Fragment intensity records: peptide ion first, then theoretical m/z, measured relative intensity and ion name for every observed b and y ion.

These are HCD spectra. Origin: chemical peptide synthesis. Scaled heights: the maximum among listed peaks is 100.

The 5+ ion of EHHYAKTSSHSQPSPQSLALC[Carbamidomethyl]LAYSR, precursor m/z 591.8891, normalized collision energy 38
1393.624; I=5 [b12]
953.487; I=23 [y8]
945.430; I=8 [b17(2+)]
901.914; I=7 [b16(2+)]
882.450; I=32 [y7]
789.358; I=38 [b14(2+)]
773.390; I=3 [y21(3+)]
769.366; I=83 [y6]
766.363; I=7 [b6]
697.316; I=25 [b12(2+)]
668.317; I=6 [b18(3+)]
638.268; I=7 [b5]
633.286; I=8 [b11(2+)]
630.622; I=5 [b17(3+)]
609.336; I=66 [y5]
601.612; I=5 [b16(3+)]
589.771; I=4 [b10(2+)]
567.231; I=6 [b4]
558.925; I=8 [b15(3+)]
526.575; I=21 [b14(3+)]
521.241; I=7 [b9(2+)]
497.564; I=5 [b13(3+)]
496.251; I=100 [y4]
477.247; I=9 [y8(2+)]
465.213; I=11 [b12(3+)]
425.214; I=37 [y3]
404.168; I=26 [b3]
385.187; I=7 [y6(2+)]
383.685; I=2 [b6(2+)]
267.109; I=46 [b2]
262.151; I=15 [y2]
256.126; I=3 [b6(3+)]
175.119; I=41 [y1]

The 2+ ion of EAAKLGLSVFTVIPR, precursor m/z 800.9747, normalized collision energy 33
1400.862; I=2 [y13]
1329.825; I=5 [y12]
1216.694; I=1 [b12]
1201.730; I=58 [y11]
1088.646; I=100 [y10]
1031.625; I=17 [y9]
1016.578; I=1 [b10]
918.541; I=44 [y8]
869.509; I=1 [b9]
831.509; I=12 [y7]
770.441; I=2 [b8]
736.453; I=2 [y14(2+)]
732.440; I=17 [y6]
700.935; I=6 [y13(2+)]
683.409; I=4 [b7]
665.416; I=19 [y12(2+)]
585.372; I=7 [y5]
570.325; I=7 [b6]
513.303; I=24 [b5]
484.324; I=4 [y4]
400.219; I=10 [b4]
385.256; I=8 [y3]
342.208; I=1 [b7(2+)]
272.172; I=17 [y2]
272.124; I=7 [b3]
201.087; I=11 [b2]
175.119; I=3 [y1]

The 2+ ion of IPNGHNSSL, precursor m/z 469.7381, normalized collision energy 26
825.385; I=45 [y8]
807.374; I=9 [b8]
728.332; I=16 [y7]
633.310; I=4 [b6]
614.289; I=4 [y6]
413.196; I=100 [y8(2+)]
404.191; I=19 [b8(2+)]
360.675; I=11 [b7(2+)]
317.159; I=2 [b6(2+)]
219.134; I=21 [y2]
211.144; I=4 [b2]
132.102; I=9 [y1]
110.071; I=2 [imm. H]

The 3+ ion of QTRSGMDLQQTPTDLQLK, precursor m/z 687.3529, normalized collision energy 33
1043.573; I=11 [y9]
1017.478; I=38 [b9]
915.515; I=25 [y8]
900.931; I=11 [b16(2+)]
889.420; I=50 [b8]
836.902; I=3 [b15(2+)]
814.467; I=100 [y7]
776.336; I=92 [b7]
717.414; I=14 [y6]
661.309; I=7 [b6]
623.796; I=3 [b11(2+)]
616.366; I=12 [y5]
573.272; I=9 [b10(2+)]
530.268; I=3 [b5]
509.243; I=12 [b9(2+)]
501.340; I=16 [y4]
445.213; I=3 [b8(2+)]
407.737; I=25 [y7(2+)]
388.671; I=14 [b7(2+)]
388.255; I=10 [y3]
260.197; I=9 [y2]
230.114; I=8 [b2]
147.113; I=17 [y1]

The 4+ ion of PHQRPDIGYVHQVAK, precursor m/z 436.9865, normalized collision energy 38
1163.596; I=21 [b10]
1064.527; I=28 [b9]
901.489; I=51 [y8]
901.464; I=51 [b8]
844.442; I=4 [b7]
731.358; I=13 [b6]
681.404; I=8 [y6]
650.831; I=9 [b11(2+)]
582.336; I=44 [y5]
565.304; I=4 [y10(2+)]
549.962; I=6 [y14(3+)]
532.767; I=56 [b9(2+)]
519.279; I=31 [b4]
476.909; I=9 [b12(3+)]
451.236; I=61 [b8(2+)]
445.277; I=26 [y4]
434.223; I=9 [b11(3+)]
422.725; I=9 [b7(2+)]
366.183; I=47 [b6(2+)]
363.178; I=5 [b3]
341.206; I=4 [y6(2+)]
317.218; I=26 [y3]
291.672; I=26 [y5(2+)]
260.143; I=5 [b4(2+)]
235.119; I=100 [b2]
218.150; I=75 [y2]
159.113; I=4 [y3(2+)]
147.113; I=83 [y1]

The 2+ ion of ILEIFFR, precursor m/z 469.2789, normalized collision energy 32
824.466; I=29 [y6]
711.382; I=100 [y5]
582.340; I=34 [y4]
469.256; I=34 [y3]
356.218; I=5 [b3]
322.187; I=6 [y2]
227.175; I=24 [b2]
175.119; I=18 [y1]